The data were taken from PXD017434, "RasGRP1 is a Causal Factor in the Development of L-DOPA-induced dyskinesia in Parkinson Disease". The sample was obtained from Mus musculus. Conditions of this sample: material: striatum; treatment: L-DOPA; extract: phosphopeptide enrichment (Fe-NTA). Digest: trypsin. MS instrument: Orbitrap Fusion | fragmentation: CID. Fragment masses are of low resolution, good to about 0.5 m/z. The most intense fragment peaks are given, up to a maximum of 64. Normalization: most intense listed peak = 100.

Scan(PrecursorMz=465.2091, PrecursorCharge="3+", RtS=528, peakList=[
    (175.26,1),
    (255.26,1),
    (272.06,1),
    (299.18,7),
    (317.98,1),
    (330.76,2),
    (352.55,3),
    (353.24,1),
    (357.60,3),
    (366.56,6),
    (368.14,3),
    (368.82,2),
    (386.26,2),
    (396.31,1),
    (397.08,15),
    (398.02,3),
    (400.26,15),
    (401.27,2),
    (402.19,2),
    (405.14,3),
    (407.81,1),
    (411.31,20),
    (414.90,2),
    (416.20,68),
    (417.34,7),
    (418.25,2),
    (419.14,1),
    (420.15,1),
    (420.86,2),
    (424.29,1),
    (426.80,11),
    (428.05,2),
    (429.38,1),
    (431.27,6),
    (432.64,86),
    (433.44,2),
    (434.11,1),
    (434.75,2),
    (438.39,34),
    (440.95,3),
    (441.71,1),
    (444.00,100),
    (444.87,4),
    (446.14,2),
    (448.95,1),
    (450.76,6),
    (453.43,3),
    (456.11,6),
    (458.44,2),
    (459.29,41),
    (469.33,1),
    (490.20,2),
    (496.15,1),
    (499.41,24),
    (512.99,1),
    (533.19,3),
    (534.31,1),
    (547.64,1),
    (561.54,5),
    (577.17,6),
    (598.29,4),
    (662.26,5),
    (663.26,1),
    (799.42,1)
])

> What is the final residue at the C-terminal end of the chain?
Arginine, written R.

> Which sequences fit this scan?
{"(tmt)-S(ph)PTHEM(ox)NPR": "99%"}

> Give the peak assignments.
432.64 [precursor-H3PO4^3], 459.29 [precursor-H2O^3], 499.41 [y8^2], 397.08 [b1], 400.26 [y6^2], 450.76 [y7^2], 577.17 [b3-H2O], 366.56 [b4^2], 431.27 [b5^2], 662.26 [y5], 533.19 [y4], 368.14 [y3-H2O], 398.02 [b1 isotope], 386.26 [y3], 534.31 [y4 isotope], 663.26 [y5 isotope]

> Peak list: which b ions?
b1, b4 and b5.

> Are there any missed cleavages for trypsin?
No missed sites.

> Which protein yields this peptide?
Opalin (Opalin, Q7M750), residues 90 to 98.